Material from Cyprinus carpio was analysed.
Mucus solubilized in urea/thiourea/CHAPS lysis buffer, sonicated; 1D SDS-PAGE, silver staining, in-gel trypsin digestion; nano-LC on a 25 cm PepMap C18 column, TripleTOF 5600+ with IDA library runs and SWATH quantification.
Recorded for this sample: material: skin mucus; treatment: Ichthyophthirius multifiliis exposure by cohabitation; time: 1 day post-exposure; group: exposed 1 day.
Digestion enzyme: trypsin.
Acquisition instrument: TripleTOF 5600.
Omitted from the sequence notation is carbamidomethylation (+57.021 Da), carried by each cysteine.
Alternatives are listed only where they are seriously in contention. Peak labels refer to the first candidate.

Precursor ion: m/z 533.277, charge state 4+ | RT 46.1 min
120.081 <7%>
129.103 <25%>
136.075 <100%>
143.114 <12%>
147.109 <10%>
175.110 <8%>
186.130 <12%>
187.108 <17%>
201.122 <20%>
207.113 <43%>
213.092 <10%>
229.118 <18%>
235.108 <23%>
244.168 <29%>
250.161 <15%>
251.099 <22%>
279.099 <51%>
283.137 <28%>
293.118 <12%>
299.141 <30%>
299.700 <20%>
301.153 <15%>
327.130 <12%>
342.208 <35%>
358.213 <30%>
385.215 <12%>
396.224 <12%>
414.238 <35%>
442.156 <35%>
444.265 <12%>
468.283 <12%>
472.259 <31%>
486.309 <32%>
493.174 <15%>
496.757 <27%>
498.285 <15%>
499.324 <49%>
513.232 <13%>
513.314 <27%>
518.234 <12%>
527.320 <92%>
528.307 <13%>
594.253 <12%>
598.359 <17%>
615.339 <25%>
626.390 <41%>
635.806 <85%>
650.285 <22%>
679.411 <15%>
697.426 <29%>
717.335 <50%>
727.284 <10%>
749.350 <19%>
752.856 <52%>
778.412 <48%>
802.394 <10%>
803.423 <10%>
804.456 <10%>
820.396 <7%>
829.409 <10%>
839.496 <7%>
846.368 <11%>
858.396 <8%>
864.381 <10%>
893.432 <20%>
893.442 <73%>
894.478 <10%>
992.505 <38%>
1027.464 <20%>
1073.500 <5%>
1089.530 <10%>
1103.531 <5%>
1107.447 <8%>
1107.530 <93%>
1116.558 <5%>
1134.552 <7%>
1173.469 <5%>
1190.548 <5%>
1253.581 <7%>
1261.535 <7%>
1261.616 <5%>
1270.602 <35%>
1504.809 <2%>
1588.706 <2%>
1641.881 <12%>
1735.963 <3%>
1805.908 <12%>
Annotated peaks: 244.168 (y2 +PK), 358.213 (y3 +N), 486.309 (y4 +K), 615.339 (y5 +E), 778.412 (y6 +Y), 893.432 (y7 +D), 992.505 (y8 +V), 496.757 (y8++), 1107.530 (y9 +D), 1270.602 (y10 +Y), 635.806 (y10++), 717.335 (y11++ +Y), 752.856 (y12++ +A), 802.394 (y13++ +V), 301.153 (b3 +GKD), 414.238 (b4 +L), 527.320 (b5 +L), 626.390 (b6 +V), 697.426 (b7 +A), 129.103 (y1-H2O), 1089.530 (y9-H2O), 1253.581 (y10-NH3), 283.137 (b3-H2O), 396.224 (b4-H2O), 679.411 (b7-H2O), 499.324 (a5), 207.113 (internal-AY-CO), 229.118 (internal-DL), 235.108 (internal-AY), 279.099 (internal-YD), 136.075 (imm Y)
Rank 1: GKDLLVAYYDVDYEKNPK, 0.99
PTMs: none
Elemental formula: C98H148N22O31
Monoisotopic mass: 2129.0681 Da
Matched intensity: 60%
Observed mass: 2129.079 Da
Residues whose order the peaks leave open: G1-D3, P17-K18